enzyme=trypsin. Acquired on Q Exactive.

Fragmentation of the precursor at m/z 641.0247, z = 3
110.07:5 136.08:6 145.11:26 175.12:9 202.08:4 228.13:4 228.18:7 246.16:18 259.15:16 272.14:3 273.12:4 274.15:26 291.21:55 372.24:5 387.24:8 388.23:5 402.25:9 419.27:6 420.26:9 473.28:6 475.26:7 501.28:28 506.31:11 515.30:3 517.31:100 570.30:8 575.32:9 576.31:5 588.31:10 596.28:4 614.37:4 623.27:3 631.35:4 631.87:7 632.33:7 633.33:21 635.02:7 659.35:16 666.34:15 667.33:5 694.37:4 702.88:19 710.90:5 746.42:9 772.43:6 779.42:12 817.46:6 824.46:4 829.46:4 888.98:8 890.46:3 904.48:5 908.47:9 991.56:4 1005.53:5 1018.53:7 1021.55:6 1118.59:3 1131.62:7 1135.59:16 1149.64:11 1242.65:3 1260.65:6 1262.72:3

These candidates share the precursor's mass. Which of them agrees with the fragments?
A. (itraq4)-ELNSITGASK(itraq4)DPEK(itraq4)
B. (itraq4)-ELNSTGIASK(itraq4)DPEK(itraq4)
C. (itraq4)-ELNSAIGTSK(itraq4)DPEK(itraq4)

Candidate C. Matched b and y fragment ions: 12 for A, 12 for B and 19 for C.

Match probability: 0.99
Explained peaks: y1 at 291.21; y2 at 420.26; y3 at 517.31; y4 at 632.33; y6 at 991.56; y8 at 1149.64; y8^2+ at 575.32; y9 at 1262.72; y9^2+ at 631.87; y11^2+ at 710.90; y13^2+ at 824.46; b1 at 274.15; b2 at 387.24; b3 at 501.28; b4 at 588.31; b5 at 659.35; b6 at 772.43; b7 at 829.46; b11^2+ at 702.88; y2-18 at 402.25; y8-18 at 1131.62; b4-18 at 570.30; b11-17^2+ at 694.37; a1 at 246.16; a3 at 473.28; a5 at 631.35; parent-18^3+ at 635.02; int NS at 202.08; int LN at 228.13; int NSA at 273.12; int K(itraq4)D at 388.23; int SK(itraq4)D at 475.26; int TSK(itraq4)D at 576.31; whole tag at 145.11